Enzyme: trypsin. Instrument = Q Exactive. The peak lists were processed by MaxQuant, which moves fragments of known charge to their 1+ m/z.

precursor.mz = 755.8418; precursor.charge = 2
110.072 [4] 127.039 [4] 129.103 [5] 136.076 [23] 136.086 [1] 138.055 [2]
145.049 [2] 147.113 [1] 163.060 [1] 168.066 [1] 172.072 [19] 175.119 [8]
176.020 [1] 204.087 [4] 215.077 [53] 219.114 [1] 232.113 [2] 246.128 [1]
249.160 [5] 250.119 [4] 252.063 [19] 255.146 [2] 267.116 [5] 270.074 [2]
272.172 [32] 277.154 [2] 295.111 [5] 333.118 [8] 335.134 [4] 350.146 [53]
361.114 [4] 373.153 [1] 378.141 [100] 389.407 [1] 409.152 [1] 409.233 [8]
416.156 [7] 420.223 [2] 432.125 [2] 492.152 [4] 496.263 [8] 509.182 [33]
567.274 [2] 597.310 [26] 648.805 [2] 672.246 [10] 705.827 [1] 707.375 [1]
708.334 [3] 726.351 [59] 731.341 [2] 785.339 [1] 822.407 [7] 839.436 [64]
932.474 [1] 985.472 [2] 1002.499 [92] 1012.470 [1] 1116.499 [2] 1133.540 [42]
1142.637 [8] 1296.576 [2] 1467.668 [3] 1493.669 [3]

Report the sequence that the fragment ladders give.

The precursor m/z of 755.8418 at charge 2+ translates to a neutral mass of 1509.669 Da.

Starting from water plus a proton (19.018), the y series reads from the C-terminus:
y1 175.119: +156.101 = R
y2 272.172: +97.053 = P
y3 409.233: +137.061 = H
y4 496.263: +87.030 = S
y5 597.310: +101.047 = T
y6 726.351: +129.041 = E
y7 839.436: +113.085 = L/I
y8 1002.499: +163.063 = Y
y9 1133.540: +131.041 = M
From the last y ion to the intact peptide (MH+): 377.14 = a gap of unknown composition

Here is the b series, read from the N-terminus and starting from a proton (1.007):
b 215.077: +214.070 = a gap of unknown composition
b 378.141: +163.064 = Y
b 509.182: +131.041 = M
b 672.246: +163.064 = Y

From these steps alone: [gap 214.070]YMYLETSHPR. Mass does not tell L from I, so L stands for either.

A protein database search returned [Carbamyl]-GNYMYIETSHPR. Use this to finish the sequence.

214.070: [Carbamyl]-GN, 214.070 by calculation
The peptide's calculated mass is 1509.667 Da.

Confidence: 0.85
Fragment ions: 175.119 (y1), 272.172 (y2), 409.233 (y3), 496.263 (y4), 597.310 (y5), 726.351 (y6), 839.436 (y7), 420.223 (y7^2), 1002.499 (y8), 1133.540 (y9), 567.274 (y9^2), 648.805 (y10^2), 705.827 (y11^2), 215.077 (b2), 378.141 (b3), 509.182 (b4), 672.246 (b5), 255.146 (y2-NH3), 822.407 (y7-NH3), 985.472 (y8-NH3), 361.114 (b3-NH3), 492.152 (b4-NH3), 350.146 (a3), 249.160 (int YI-CO), 267.116 (int YM-CO), 277.154 (int YI), 295.111 (int YM), 409.152 (int NYM), 110.072 (immonium H), 136.076 (immonium Y)